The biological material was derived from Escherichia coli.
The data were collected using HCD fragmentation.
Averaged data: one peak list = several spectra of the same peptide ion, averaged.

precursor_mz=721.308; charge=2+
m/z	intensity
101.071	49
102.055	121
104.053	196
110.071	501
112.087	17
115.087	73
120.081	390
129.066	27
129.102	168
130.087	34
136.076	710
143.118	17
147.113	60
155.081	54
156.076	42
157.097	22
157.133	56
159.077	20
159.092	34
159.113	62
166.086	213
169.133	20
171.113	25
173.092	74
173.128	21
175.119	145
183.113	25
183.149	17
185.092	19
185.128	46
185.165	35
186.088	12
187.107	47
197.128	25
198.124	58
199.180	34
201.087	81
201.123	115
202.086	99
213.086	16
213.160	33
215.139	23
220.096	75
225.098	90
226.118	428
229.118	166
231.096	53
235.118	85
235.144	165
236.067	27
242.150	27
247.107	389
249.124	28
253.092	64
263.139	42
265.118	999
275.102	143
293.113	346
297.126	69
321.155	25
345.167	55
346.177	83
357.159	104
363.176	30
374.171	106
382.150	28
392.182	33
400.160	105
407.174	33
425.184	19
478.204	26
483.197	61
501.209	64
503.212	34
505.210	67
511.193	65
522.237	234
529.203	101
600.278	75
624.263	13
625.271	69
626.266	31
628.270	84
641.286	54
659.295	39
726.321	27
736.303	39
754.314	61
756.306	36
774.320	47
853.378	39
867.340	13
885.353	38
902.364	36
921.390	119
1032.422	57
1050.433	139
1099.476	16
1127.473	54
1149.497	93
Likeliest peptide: EYVEFDHPQMF - almost certain
Elemental formula: C67H88N14O20S
Cleavages seen: 9 of 10
Taxon: Escherichia coli
Stretches of unproven order: E1-Y2
Fragment assignments:
  265.118 a2
  136.076 imm Y
  110.071 imm H
  226.118 int(PQ)
  120.081 imm F
  293.113 b2
  522.237 y4
  166.086 y1
  104.053 imm M
  229.118 int(VE)
  235.144 int(YV-CO)
  275.102 b2-H2O
  1050.433 y8
  102.055 a1
  921.390 y7
  201.123 int(VE-CO)
  374.171 b3-H2O
  400.160 int(FDH)
  357.159 int(PQM)
  529.203 int(EFDH)
  1149.497 y9
  225.098 int(DH-CO)
  235.118 int(HP)
  297.126 y2
  505.210 y4-NH3
  253.092 int(DH)
  198.124 int(PQ-CO)
  1032.422 y8-H2O
  1127.473 b9-H2O
  101.071 imm Q
  774.320 y6
  263.139 int(YV)
  659.295 y5
  756.306 y6-H2O
  902.364 b7-H2O
  503.212 b4-H2O
  392.182 b3
  407.174 y3-H2O
  363.176 int(HPQ)
  478.204 int(DHPQ)
  425.184 y3